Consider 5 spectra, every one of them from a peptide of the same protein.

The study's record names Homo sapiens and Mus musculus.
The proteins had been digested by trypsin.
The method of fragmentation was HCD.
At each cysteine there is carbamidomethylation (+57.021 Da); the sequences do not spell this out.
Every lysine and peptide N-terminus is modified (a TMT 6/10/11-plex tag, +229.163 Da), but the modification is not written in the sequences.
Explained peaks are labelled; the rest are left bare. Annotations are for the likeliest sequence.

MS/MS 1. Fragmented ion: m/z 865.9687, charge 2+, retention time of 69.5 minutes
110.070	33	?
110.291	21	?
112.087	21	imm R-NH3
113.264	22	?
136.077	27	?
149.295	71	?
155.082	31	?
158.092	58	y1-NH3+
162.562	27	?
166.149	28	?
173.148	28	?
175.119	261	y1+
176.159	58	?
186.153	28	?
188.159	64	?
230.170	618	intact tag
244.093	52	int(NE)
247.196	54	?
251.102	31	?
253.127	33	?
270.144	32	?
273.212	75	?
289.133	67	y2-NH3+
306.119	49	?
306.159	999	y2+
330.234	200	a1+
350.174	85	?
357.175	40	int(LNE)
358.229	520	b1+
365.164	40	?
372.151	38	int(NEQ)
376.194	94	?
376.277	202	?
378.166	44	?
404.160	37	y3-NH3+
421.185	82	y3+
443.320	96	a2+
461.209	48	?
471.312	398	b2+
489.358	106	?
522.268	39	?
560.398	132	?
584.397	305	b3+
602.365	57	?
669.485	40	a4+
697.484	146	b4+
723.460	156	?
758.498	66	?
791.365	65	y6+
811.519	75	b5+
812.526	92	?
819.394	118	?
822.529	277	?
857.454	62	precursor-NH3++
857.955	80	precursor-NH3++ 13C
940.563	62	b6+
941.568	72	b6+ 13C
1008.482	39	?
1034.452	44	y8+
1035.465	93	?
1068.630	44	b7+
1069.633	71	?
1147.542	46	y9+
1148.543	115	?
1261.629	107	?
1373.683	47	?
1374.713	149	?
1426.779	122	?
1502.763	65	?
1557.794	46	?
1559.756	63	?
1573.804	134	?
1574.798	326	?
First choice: QLILNEQLEDMR
Match probability: 99%
Alternative assignments: n/a

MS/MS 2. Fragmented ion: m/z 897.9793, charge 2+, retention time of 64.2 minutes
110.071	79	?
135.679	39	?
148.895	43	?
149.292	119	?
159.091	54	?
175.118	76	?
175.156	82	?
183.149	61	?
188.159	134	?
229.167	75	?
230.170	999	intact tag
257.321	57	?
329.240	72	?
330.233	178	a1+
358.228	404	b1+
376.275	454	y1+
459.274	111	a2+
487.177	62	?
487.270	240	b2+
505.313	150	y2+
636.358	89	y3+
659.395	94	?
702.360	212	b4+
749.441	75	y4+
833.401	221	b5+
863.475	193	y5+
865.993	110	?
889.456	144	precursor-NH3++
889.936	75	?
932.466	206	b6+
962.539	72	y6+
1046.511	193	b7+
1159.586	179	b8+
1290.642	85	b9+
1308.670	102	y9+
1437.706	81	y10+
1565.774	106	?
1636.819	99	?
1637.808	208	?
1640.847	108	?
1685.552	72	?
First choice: QETNMVNLMEK
Match probability: 99%
Alternative assignments: n/a

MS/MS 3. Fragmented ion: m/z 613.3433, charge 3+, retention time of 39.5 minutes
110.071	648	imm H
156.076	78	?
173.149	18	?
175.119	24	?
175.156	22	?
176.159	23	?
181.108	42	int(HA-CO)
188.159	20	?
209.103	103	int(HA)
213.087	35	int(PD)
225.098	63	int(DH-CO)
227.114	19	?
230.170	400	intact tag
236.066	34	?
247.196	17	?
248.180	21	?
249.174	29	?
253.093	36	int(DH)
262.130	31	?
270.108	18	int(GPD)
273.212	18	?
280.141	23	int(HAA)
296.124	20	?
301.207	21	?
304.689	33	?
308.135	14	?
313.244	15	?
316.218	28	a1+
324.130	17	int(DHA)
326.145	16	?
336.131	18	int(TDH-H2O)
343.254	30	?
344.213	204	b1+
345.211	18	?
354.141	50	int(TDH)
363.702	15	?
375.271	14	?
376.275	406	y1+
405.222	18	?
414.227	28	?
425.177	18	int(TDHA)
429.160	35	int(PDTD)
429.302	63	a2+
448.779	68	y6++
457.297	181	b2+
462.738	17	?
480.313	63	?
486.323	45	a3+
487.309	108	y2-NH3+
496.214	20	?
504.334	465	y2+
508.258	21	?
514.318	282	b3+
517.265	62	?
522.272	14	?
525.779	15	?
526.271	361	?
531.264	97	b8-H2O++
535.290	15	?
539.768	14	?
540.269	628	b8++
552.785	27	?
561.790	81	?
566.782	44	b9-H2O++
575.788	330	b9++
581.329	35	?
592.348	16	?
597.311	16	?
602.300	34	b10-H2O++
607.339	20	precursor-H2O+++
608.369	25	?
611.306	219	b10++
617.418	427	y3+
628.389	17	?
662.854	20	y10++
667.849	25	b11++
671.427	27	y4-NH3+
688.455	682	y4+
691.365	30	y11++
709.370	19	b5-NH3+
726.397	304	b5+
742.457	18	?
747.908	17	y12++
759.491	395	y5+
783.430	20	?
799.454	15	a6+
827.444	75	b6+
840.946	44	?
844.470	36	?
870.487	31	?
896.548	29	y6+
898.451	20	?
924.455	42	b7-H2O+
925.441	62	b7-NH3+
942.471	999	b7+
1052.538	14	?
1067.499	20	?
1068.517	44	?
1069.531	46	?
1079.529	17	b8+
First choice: NLGPDTDHAALQK
Match probability: 99%
Alternative assignments: n/a

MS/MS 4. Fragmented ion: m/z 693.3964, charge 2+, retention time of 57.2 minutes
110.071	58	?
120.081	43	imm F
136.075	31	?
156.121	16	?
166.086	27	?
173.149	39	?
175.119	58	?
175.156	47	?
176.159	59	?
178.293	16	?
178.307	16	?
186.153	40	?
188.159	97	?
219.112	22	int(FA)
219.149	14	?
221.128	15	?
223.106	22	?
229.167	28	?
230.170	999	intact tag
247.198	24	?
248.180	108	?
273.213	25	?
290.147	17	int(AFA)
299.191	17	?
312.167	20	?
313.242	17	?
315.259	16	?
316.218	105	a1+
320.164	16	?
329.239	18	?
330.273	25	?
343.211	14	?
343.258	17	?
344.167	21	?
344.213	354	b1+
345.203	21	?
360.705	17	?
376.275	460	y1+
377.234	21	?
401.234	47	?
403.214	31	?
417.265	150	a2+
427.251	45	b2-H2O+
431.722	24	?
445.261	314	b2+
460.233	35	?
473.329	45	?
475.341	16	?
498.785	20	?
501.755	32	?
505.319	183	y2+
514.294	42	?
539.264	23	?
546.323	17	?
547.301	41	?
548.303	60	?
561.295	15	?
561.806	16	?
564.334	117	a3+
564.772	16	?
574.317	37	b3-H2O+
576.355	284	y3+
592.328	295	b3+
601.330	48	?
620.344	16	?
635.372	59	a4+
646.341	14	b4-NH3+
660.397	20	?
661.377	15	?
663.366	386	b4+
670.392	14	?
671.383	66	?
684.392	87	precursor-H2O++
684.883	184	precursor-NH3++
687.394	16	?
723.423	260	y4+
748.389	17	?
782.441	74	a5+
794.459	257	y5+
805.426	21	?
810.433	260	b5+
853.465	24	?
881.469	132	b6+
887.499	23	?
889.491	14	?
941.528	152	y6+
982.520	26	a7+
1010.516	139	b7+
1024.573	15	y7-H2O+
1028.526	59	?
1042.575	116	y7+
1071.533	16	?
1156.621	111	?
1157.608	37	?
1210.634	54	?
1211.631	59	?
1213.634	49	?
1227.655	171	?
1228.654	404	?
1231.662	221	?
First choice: NTFAFAEK
Match probability: 99%
Alternative assignments: n/a

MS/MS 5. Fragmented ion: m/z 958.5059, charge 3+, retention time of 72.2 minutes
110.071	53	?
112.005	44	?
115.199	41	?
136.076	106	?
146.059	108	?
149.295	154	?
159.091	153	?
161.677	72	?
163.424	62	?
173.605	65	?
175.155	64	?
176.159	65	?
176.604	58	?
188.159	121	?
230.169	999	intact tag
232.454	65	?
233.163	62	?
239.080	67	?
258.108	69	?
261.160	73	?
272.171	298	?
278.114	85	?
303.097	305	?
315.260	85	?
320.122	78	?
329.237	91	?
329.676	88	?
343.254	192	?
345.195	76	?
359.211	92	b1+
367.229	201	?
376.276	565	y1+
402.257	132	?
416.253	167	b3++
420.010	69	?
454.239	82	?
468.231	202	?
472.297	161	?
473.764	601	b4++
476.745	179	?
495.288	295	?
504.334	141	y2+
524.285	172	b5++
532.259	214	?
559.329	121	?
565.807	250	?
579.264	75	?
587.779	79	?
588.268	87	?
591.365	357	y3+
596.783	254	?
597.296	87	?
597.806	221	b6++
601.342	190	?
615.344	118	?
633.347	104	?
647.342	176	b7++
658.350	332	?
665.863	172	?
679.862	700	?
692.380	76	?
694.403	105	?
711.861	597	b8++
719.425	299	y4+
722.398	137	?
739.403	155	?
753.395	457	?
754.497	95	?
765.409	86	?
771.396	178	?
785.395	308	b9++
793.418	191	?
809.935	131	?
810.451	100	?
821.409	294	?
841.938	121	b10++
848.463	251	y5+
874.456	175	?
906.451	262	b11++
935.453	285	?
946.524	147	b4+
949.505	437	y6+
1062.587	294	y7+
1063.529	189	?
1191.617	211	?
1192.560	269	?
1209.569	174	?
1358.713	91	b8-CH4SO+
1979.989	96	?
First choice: EKDDTM[Oxidation]VEFLELTEQSQK
Match probability: 99%
Alternative assignments: n/a

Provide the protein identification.
A-kinase anchor protein 9 (Akap9, Q70FJ1, Mus musculus).